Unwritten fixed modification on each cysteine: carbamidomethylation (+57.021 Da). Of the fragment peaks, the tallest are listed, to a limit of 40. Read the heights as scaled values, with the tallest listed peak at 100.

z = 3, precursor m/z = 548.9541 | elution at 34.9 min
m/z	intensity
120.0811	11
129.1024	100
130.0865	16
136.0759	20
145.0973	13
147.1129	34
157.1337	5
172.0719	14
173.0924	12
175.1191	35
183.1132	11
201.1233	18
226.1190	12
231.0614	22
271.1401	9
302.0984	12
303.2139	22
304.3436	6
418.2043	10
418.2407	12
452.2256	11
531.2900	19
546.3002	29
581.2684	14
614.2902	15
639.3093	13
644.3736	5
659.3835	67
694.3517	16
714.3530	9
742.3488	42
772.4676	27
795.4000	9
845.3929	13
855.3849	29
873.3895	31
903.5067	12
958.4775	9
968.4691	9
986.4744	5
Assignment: VDRENQMILQDRK
Probability: 0.99
Modifications: none
Share of listed intensity explained: 62%
Cleavages seen: 8 of 12
Observed mass: 1643.840 Da
Assigned peaks:
y1 147.1129
y2 303.2139
y3 418.2407
y4 546.3002
y5 659.3835
y6 772.4676
y7 903.5067
b5 614.2902
b6 742.3488
b7 873.3895
b8 986.4744
y1-H2O 129.1024
y1-NH3 130.0865
b7-H2O 855.3849
b8-H2O 968.4691
a6 714.3530
a7 845.3929
a8 958.4775

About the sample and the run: The peptides come from proteins digested with trypsin. Acquisition was done on Q Exactive.